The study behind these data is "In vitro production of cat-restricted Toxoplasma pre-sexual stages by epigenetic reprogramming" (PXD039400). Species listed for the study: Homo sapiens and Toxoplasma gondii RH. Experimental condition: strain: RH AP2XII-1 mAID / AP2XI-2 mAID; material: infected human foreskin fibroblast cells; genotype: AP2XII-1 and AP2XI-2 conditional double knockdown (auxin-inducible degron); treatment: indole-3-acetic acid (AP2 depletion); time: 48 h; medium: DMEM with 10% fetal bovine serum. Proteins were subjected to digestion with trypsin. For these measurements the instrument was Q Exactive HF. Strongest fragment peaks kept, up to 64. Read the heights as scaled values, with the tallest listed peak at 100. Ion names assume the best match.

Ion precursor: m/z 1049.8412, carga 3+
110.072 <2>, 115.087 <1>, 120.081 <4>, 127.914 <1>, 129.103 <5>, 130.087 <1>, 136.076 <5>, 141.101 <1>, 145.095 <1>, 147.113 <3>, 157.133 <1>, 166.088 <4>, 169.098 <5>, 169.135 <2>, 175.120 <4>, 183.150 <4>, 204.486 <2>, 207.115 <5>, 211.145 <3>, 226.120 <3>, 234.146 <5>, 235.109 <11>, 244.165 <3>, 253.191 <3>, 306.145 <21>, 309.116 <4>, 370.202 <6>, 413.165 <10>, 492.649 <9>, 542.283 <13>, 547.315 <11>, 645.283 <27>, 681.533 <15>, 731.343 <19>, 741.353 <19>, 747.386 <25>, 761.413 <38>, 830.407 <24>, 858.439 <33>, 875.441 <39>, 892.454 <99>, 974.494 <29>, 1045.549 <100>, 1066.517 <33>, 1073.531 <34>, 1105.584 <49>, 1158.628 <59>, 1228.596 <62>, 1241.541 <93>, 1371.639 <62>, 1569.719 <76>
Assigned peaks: y1 +K (147.113), y2 +S (234.146), y5 +EAL (547.315), y7 +AE (747.386), y8 +Q (875.441), y10 +AV (1045.549), y11 +L (1158.628), b5 (645.283), b11 (1241.541), y1-18 (129.103), y1-17 (130.087), int. PEGE (413.165), imm(Y) (136.076)
Plausible peptides:
1. TREEEPSPEGEIVDYEELAVQAEEALSK, 90%
Modifications: none | Calculated monoisotopic mass: 3146.4779 Da | Share of listed intensity explained: 35% | Cleavages seen: 9 of 27 | Order not shown by the fragments: T1-E5, P6-E11, I12-E17, A19-V20, A22-E23, E24-L26